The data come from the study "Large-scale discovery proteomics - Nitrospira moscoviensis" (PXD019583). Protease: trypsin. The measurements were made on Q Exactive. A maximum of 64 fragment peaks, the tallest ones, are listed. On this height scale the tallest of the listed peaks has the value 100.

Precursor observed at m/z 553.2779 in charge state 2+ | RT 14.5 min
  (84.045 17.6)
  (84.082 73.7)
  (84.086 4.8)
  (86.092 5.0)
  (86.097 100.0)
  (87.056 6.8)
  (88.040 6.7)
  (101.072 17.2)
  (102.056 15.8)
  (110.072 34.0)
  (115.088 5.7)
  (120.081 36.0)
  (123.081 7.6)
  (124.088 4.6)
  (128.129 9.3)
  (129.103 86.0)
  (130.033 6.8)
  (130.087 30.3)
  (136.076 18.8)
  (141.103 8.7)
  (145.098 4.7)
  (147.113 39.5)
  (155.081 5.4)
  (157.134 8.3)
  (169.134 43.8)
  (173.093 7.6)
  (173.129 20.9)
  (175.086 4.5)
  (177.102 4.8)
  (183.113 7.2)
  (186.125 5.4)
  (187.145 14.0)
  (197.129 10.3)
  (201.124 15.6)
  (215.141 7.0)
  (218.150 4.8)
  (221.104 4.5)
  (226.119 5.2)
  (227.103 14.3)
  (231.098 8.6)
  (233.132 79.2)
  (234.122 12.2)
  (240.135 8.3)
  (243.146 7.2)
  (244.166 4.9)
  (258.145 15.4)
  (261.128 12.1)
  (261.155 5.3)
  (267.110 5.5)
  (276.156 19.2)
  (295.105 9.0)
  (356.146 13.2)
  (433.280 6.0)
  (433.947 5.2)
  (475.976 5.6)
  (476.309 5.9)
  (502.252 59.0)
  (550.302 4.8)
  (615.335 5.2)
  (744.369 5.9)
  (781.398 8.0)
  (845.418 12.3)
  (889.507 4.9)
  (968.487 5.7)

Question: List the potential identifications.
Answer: M(ox)ITEIPEEK [0.99]

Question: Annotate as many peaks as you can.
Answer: {"y1": 147.113, "y2": 276.156, "y4": 502.252, "y5": 615.335, "y7": 845.418, "b2": 261.128, "y1-H2O": 129.103, "y1-NH3": 130.087, "y2-H2O": 258.145, "b2-CH4SO": 197.129, "a2": 233.132, "internal PEE": 356.146, "immonium E-H2O": 84.045, "immonium K-NH3": 84.082, "immonium L/I": 86.097, "immonium E": 102.056}

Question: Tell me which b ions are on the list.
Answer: b2.

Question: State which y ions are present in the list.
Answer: y1, y2, y4, y5 and y7.

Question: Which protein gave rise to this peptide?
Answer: Chaperonin GroEL (groEL, A0A0K2G9S5), residues 519 to 527.